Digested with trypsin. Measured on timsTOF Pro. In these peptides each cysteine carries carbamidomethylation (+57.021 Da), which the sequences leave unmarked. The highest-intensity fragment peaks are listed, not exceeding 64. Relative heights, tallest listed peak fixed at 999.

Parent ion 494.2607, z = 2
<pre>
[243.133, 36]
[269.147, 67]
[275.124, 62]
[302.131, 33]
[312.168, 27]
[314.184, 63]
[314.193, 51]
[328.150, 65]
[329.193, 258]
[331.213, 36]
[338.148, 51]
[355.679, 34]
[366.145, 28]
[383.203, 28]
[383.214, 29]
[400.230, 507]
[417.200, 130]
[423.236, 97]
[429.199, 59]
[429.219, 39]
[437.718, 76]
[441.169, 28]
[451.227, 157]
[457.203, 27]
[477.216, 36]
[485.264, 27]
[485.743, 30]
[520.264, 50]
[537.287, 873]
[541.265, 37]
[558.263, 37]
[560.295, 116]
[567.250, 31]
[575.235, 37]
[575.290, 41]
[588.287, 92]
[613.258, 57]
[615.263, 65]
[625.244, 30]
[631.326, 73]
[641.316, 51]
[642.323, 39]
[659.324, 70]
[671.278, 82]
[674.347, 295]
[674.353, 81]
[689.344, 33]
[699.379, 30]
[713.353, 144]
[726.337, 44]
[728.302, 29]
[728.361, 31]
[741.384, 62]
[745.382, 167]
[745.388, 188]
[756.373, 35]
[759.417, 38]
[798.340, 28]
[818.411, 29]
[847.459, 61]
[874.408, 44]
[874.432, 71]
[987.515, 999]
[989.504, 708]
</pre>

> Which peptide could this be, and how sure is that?
LEAHHAPGR
Posterior probability: 0.99

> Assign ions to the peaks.
243.133: b_2 | 269.147: y_5^2 | 275.124: internal-HH | 312.168: y_3-NH3 | 329.193: y_3 | 338.148: internal-EAH | 383.203: y_4-NH3 | 400.230: y_4 | 417.200: internal-AHHA | 423.236: a_4 | 429.199: y_8-NH3^2 | 437.718: y_8^2 | 451.227: b_4 | 485.743: precursor-NH3^2 | 520.264: y_5-NH3 | 537.287: y_5 | 560.295: a_5 | 588.287: b_5 | 631.326: a_6 | 641.316: b_6-H2O | 642.323: b_6-H2O iso1 | 659.324: b_6 | 674.347: y_6 | 728.361: y_7-NH3 | 745.388: y_7 | 756.373: b_7 | 874.432: y_8 | 987.515: precursor

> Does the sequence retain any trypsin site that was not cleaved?
Missed cleavages: none.

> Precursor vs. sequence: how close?
A theoretical m/z of 494.2596 puts the error at +2.3 ppm.